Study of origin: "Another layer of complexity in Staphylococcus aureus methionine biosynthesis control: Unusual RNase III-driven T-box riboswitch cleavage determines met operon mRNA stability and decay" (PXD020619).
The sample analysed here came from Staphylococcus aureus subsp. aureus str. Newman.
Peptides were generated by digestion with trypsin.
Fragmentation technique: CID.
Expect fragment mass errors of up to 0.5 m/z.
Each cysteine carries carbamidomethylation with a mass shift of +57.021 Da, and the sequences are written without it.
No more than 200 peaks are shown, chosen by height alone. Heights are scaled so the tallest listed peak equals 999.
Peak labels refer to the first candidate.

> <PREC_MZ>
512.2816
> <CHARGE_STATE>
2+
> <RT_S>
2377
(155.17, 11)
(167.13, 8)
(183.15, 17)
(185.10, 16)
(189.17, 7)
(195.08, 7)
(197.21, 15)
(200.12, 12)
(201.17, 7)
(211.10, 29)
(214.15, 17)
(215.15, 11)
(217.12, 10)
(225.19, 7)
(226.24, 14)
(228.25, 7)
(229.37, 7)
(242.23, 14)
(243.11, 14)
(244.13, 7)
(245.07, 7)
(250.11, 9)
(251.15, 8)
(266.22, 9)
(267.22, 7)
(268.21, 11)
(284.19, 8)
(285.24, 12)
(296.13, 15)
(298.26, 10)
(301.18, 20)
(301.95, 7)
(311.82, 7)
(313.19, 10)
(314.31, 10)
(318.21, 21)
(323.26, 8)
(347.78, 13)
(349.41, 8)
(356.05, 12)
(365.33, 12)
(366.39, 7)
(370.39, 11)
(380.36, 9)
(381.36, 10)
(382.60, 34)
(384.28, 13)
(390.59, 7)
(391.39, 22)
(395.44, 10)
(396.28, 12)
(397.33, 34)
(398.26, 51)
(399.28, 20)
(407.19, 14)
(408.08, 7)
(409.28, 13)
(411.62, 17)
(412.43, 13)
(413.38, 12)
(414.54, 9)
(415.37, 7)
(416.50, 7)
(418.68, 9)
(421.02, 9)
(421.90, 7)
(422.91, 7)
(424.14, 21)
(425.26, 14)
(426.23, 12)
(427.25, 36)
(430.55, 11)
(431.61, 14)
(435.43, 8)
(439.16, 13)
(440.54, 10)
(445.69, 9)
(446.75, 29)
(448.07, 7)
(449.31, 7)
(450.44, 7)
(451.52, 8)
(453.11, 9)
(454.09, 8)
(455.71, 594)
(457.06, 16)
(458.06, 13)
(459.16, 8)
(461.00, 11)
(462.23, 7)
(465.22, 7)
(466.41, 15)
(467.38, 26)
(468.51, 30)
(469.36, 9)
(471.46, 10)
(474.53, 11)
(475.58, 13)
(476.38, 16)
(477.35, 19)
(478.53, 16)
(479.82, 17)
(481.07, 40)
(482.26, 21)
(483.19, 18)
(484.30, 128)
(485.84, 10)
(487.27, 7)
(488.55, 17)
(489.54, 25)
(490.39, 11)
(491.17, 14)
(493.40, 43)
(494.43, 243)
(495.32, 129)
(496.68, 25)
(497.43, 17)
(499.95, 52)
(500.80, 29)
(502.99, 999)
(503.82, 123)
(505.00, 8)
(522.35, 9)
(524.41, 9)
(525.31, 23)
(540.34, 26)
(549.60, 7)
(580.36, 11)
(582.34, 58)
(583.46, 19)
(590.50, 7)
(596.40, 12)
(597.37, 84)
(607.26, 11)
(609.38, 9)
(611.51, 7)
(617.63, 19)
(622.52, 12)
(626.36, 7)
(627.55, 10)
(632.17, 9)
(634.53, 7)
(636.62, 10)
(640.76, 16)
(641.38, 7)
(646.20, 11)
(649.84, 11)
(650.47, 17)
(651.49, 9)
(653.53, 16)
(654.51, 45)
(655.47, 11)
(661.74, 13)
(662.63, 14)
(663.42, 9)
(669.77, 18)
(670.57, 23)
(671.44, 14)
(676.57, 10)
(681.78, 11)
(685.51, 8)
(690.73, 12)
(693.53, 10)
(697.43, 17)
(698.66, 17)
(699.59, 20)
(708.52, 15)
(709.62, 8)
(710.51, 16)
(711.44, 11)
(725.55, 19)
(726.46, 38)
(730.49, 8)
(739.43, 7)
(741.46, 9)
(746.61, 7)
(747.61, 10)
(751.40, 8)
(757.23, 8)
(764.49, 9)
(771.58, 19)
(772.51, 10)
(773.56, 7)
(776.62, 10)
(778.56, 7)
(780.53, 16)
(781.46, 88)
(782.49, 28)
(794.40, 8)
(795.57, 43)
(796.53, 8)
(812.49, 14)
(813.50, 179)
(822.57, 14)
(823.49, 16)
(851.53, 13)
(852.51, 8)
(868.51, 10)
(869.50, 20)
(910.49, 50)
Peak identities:
mz,ion
397.33,y4
484.30,y5
597.37,y6
726.46,y7
813.50,y8
910.49,y9
455.71,y9²⁺
211.10,b2
427.25,b4
540.34,b5
795.57,y8-H2O
502.99,prec-H2O²⁺
796.53,y8-H2O iso1
First choice: LPSEISGGQK[Label:13C(6)15N(2)], 99%
Modified residues: a heavy SILAC label on K10
Calculated mass: 1022.5488 Da
Cleavages seen: 6 of 9
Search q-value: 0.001
Protein match: Putative hemin import ATP-binding protein HrtA (NWMN_0251, A0A0H3KAF4)
Position in protein: 136-145
Stretches of unproven order: G7-K10